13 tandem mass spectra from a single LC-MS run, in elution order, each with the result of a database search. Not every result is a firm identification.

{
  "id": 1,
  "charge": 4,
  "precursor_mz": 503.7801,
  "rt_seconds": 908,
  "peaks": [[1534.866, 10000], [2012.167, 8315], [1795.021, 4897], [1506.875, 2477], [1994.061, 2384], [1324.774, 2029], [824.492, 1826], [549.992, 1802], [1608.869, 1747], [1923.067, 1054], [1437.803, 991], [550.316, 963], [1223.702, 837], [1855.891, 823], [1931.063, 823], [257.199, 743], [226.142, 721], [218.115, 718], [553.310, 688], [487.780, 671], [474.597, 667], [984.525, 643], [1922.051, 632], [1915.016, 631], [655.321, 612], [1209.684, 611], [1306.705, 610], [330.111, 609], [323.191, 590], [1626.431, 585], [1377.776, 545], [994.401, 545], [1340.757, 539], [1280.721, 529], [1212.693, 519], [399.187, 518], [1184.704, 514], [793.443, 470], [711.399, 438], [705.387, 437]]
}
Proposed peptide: PPKPVSKMRMATPLLM(ox)QA (prob. 90%)
Bond coverage: 8 of 17
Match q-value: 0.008
Organism: Homo sapiens
Residues whose order the peaks leave open: P2-A11
Annotation:
| m/z | ion |
|---|---|
| 218.115 | y2 |
| 1915.016 | y17 |
| 1223.702 | b11 |
| 1324.774 | b12 |
| 711.399 | b13(2+) |
| 474.597 | b13(3+) |
| 1534.866 | b14 |
| 824.492 | b15(2+) |
| 549.992 | b15(3+) |
| 1795.021 | b16 |
| 1923.067 | b17 |
| 1306.705 | b12-18 |
| 1506.875 | a14 |
| 487.780 | precursor-64(4+) |

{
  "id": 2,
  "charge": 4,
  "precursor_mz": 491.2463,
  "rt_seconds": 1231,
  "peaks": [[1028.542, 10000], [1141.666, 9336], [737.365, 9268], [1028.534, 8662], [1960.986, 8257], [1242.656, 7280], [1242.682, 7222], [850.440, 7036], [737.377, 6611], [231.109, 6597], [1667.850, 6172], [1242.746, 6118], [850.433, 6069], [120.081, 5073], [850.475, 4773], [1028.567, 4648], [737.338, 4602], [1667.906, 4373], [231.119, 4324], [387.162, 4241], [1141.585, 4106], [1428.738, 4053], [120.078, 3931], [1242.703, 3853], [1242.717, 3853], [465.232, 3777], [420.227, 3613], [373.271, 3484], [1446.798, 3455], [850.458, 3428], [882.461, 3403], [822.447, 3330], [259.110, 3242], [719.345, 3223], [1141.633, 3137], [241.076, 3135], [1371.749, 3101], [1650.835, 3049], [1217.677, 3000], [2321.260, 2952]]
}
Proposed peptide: EFQEGETIVLRCHSWK (prob. 90%)
Bond coverage: 7 of 15
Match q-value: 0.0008
Residues whose order the peaks leave open: E1-E4, L10-H13, S14-K16
Annotation:
| m/z | ion |
|---|---|
| 420.227 | y3 |
| 465.232 | y7(2+) |
| 1028.542 | y8 |
| 1141.633 | y9 |
| 1242.682 | y10 |
| 1371.749 | y11 |
| 1428.738 | y12 |
| 1667.850 | y14-18 |
| 259.110 | b2-18 |
| 387.162 | b3-18 |
| 120.081 | Imm-F |

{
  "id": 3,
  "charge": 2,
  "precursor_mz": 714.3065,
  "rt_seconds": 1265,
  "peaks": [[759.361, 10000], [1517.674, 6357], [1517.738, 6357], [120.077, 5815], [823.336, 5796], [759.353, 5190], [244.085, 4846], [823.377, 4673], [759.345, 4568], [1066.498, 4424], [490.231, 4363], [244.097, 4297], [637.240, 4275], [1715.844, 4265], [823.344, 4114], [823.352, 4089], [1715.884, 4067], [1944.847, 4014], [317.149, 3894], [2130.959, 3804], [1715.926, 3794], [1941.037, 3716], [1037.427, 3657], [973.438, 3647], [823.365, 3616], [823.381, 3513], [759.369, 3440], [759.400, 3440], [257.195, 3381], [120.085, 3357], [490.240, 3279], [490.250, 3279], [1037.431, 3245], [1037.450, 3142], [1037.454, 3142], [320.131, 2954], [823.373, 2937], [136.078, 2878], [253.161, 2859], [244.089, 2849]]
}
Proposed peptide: DAGFDVWM(ox)GNSRG (prob. 85%)
Bond coverage: 4 of 12
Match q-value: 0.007
Residues whose order the peaks leave open: D1-G3, D5-V6, W7-M8, G9-G13
Annotation:
| m/z | ion |
|---|---|
| 490.240 | y5 |
| 823.352 | y7 |
| 1037.450 | y9 |
| 244.089 | b3 |
| 759.353 | y7-64 |
| 973.438 | y9-64 |

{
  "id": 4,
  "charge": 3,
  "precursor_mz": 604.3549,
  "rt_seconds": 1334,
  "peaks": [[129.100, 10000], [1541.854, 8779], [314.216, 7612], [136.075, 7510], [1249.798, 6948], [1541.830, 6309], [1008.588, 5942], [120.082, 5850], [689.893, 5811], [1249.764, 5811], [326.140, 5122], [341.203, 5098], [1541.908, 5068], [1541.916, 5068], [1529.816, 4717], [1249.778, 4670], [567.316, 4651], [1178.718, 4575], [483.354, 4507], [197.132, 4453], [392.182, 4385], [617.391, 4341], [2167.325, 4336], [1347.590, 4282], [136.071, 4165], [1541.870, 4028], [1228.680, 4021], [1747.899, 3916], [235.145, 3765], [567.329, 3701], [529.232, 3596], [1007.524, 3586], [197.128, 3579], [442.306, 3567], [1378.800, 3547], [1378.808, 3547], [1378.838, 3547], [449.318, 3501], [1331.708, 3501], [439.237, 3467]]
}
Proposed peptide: GLVYEAGLKPNNLKPVV (prob. 90%)
Bond coverage: 7 of 16
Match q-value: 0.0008
Organism: Bos taurus
Residues whose order the peaks leave open: G1-V3, G7-L8, K9-L13, P15-V17
Annotation:
| m/z | ion |
|---|---|
| 314.216 | y3 |
| 442.306 | y4 |
| 1008.588 | y9 |
| 1178.718 | y11 |
| 1249.764 | y12 |
| 1378.808 | y13 |
| 689.893 | y13(2+) |
| 1541.870 | y14 |
| 392.182 | VYE internal |
| 439.237 | PNNL internal |
| 567.329 | PNNLK internal |
| 136.075 | Imm-Y |

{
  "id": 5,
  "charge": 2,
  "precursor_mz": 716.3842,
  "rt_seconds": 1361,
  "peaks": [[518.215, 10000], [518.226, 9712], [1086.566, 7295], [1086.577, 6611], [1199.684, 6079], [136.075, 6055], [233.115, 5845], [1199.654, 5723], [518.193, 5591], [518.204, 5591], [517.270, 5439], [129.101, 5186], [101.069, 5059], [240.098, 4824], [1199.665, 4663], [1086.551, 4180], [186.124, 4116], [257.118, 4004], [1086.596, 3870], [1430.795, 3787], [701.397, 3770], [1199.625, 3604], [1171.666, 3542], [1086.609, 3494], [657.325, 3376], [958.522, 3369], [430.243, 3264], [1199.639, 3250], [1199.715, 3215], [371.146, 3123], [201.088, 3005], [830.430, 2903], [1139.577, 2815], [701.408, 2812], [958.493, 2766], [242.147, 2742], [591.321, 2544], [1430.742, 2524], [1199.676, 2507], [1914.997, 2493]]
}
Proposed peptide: GKMLSLAEQQLVD (prob. 99%)
Bond coverage: 8 of 12
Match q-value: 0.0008
Organism: Homo sapiens
Residues whose order the peaks leave open: G1-K2, M3-L4, L6-A7, V12-D13
Annotation:
| m/z | ion |
|---|---|
| 233.115 | y2 |
| 186.124 | b2 |
| 430.243 | b4 |
| 517.270 | b5 |
| 701.397 | b7 |
| 830.430 | b8 |
| 958.493 | b9 |
| 1086.566 | b10 |
| 1199.639 | b11 |
| 591.321 | b11-18(2+) |
| 101.069 | Imm-Q |

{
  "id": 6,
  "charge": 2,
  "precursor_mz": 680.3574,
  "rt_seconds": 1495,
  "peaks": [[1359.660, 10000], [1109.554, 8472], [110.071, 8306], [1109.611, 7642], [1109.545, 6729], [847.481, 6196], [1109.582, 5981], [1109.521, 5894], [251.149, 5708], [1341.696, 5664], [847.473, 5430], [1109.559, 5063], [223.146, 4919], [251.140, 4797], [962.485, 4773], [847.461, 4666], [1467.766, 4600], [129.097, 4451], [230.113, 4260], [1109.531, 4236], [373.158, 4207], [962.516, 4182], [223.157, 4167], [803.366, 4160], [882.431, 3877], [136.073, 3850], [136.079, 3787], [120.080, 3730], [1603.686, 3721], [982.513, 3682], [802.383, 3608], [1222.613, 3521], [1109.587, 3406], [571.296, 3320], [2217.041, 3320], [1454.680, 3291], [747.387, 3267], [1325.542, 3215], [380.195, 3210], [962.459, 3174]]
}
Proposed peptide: HLFDLSSLSGRAG (prob. 90%)
Bond coverage: 3 of 12
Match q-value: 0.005
Organism: Homo sapiens
Residues whose order the peaks leave open: H1-L2, L5-G13
Annotation:
| m/z | ion |
|---|---|
| 847.461 | y9 |
| 962.485 | y10 |
| 1109.559 | y11 |
| 251.149 | b2 |
| 223.157 | a2 |
| 110.071 | Imm-H |
| 120.080 | Imm-F |

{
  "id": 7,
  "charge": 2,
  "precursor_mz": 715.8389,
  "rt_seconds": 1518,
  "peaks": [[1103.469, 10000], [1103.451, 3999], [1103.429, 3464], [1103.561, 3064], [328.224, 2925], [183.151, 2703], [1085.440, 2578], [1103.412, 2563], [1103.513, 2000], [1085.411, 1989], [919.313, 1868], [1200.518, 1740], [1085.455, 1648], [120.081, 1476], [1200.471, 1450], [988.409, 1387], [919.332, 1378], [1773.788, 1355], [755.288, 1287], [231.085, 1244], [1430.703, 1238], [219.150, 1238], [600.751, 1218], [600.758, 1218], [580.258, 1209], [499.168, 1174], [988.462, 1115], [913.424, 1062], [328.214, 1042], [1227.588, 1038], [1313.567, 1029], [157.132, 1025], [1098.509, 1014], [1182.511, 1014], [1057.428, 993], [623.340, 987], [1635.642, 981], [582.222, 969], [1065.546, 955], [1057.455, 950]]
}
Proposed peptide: AIEEHCTFGDPIV (prob. 99%)
Bond coverage: 6 of 12
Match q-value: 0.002
Organism: Homo sapiens
Residues whose order the peaks leave open: A1-E4, C6-G9
Annotation:
| m/z | ion |
|---|---|
| 328.224 | y3 |
| 988.462 | y9 |
| 580.258 | b5 |
| 988.409 | b9 |
| 1103.451 | b10 |
| 1200.518 | b11 |
| 600.751 | b11(2+) |
| 1313.567 | b12 |
| 1085.440 | b10-18 |
| 1182.511 | b11-18 |
| 157.132 | a2 |
| 499.168 | EEHC internal |
| 120.081 | Imm-F |

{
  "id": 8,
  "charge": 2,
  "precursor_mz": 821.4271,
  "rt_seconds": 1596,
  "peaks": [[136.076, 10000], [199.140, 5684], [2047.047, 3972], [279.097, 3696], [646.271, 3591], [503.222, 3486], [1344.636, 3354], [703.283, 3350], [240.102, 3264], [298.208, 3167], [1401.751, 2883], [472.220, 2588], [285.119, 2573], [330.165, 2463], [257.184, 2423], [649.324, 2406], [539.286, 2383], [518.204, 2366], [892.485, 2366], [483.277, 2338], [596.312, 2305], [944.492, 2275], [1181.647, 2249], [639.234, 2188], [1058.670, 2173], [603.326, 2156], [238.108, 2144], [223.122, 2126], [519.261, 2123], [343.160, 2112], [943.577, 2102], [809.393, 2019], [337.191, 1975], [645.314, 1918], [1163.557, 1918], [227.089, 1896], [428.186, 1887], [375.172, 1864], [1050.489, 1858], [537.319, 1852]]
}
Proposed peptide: VVVYLQKLDTAYDD (prob. 60%)
Annotation:
| m/z | ion |
|---|---|
| 1344.636 | y11 |
| 199.140 | b2 |
| 298.208 | b3 |
| 943.577 | b8 |
| 1050.489 | y9-18 |
| 1163.557 | y10-18 |
| 330.165 | LDT internal |
| 136.076 | Imm-Y |

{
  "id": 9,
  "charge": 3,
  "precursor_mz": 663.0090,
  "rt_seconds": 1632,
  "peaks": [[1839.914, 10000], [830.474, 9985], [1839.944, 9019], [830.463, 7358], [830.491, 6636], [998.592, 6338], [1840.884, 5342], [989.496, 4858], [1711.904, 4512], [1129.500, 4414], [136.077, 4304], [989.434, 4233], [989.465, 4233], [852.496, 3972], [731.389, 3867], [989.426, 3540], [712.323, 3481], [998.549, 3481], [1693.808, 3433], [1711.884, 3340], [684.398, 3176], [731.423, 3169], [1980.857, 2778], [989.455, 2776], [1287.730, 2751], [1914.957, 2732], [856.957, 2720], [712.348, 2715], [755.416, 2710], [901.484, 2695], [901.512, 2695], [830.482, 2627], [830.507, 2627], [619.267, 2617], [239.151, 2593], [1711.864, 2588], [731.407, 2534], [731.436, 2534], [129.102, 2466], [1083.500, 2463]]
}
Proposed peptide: GDVVHGFYNPAVSRIVEAG (prob. 90%)
Bond coverage: 7 of 18
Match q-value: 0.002
Organism: Homo sapiens
Residues whose order the peaks leave open: G1-F7, Y8-N9, S13-V16, A18-G19
Annotation:
| m/z | ion |
|---|---|
| 731.407 | y7 |
| 830.474 | y8 |
| 901.512 | y9 |
| 998.549 | y10 |
| 712.348 | b7 |
| 989.455 | b9 |
| 1711.884 | b16 |
| 1840.884 | b17 |
| 731.389 | y14-18(2+) |
| 136.077 | Imm-Y |

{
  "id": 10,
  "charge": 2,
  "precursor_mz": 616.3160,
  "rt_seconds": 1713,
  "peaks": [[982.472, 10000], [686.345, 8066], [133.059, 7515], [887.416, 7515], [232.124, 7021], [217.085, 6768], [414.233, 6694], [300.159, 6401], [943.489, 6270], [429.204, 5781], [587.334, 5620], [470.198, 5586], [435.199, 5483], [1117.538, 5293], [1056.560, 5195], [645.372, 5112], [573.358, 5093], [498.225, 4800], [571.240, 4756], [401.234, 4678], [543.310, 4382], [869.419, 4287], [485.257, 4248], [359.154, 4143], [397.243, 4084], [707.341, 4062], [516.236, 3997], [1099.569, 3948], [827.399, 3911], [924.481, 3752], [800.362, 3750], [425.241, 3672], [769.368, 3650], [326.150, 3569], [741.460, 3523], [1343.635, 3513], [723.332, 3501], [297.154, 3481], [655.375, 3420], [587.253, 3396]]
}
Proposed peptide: TDVEAAVNSLVN (prob. 99%)
Bond coverage: 8 of 11
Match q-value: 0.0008
Organism: Homo sapiens
Residues whose order the peaks leave open: T1-D2, V3-A5
Annotation:
| m/z | ion |
|---|---|
| 133.059 | y1 |
| 232.124 | y2 |
| 645.372 | y6 |
| 217.085 | b2 |
| 516.236 | b5 |
| 587.253 | b6 |
| 686.345 | b7 |
| 800.362 | b8 |
| 887.416 | b9 |
| 1099.569 | b11 |
| 414.233 | y4-18 |
| 498.225 | b5-18 |
| 869.419 | b9-18 |
| 982.472 | b10-18 |
| 300.159 | VEA internal |

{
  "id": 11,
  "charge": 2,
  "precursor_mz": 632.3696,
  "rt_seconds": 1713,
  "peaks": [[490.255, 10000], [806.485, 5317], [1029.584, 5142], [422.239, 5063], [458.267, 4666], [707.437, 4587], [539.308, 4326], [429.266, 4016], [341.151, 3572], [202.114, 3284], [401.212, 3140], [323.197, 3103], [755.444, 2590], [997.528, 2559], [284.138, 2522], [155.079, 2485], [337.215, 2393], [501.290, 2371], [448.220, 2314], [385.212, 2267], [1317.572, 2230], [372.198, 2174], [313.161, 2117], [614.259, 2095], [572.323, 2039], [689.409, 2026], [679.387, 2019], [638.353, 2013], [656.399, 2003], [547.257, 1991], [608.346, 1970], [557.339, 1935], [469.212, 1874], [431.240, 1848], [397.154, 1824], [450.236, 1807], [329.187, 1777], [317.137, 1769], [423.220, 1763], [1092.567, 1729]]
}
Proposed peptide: GPPVASVVVGPSVV (prob. 90%)
Bond coverage: 6 of 13
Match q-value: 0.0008
Organism: Bos taurus
Residues whose order the peaks leave open: G1-P2, P3-A5, G10-V14
Annotation:
| m/z | ion |
|---|---|
| 458.267 | y5 |
| 557.339 | y6 |
| 656.399 | y7 |
| 755.444 | y8 |
| 155.079 | b2 |
| 422.239 | b5 |
| 608.346 | b7 |
| 707.437 | b8 |
| 806.485 | b9 |
| 539.308 | y6-18 |
| 689.409 | b8-18 |
| 1029.584 | b12-18 |

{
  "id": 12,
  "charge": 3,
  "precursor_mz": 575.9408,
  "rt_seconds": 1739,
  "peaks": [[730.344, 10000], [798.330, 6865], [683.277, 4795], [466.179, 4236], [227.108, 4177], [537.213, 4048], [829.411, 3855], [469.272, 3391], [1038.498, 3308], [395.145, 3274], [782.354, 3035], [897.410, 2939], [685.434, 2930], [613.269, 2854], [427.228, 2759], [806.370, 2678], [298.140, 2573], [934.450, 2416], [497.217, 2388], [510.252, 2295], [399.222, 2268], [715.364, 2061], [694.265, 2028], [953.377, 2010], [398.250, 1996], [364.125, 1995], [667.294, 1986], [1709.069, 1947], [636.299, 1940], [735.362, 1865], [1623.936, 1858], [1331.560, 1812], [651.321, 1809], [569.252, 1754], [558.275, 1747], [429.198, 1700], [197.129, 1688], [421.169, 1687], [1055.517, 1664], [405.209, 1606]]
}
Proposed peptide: TPEVTCVVVDVSHEDP (prob. 90%)
Bond coverage: 6 of 15
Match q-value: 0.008
Residues whose order the peaks leave open: T1-V4, T5-V7, V11-S12, H13-P16
Annotation:
| m/z | ion |
|---|---|
| 497.217 | y4 |
| 683.277 | y6 |
| 798.330 | y7 |
| 897.410 | y8 |
| 427.228 | b4 |
| 730.344 | b7 |
| 829.411 | b8 |
| 510.252 | b5-18 |
| 613.269 | b6-18 |
| 399.222 | a4 |

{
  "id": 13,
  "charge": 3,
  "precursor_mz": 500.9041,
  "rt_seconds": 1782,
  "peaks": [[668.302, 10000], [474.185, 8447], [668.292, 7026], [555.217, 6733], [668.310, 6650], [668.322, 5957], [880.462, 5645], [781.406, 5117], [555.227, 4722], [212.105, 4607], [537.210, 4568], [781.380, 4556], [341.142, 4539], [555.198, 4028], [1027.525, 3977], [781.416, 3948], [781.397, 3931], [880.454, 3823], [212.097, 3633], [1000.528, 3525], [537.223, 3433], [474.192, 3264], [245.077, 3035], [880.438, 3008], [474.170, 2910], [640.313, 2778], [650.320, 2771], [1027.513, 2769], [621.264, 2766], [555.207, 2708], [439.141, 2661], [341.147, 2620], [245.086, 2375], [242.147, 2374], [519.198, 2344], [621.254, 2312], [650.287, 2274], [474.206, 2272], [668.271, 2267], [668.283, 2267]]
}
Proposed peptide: DHGSTGILVFPNED (prob. 90%)
Bond coverage: 5 of 13
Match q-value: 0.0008
Organism: Homo sapiens
Residues whose order the peaks leave open: D1-G6, P11-D14
Annotation:
| m/z | ion |
|---|---|
| 474.185 | y4 |
| 621.254 | y5 |
| 555.217 | b6 |
| 668.302 | b7 |
| 781.380 | b8 |
| 880.454 | b9 |
| 1027.525 | b10 |
| 245.077 | y2-18 |
| 537.210 | b6-18 |
| 650.287 | b7-18 |
| 640.313 | a7 |
| 341.147 | PNE internal |

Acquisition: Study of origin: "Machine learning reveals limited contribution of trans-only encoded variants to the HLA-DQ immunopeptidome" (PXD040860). The sample was sourced from Homo sapiens. Experimental condition: run type: fraction series; strain: IHW09075; material: HLA-homozygous B lymphoblastoid cells; medium: RPMI with 15% fetal bovine serum and sodium pyruvate; extract: HLA-DQ-bound peptides (SPVL3 antibody affinity eluate); fraction: RP-HPLC fraction 22. Was there a digestion step? No, the peptides were measured without protease treatment. Recorded on TripleTOF 5600.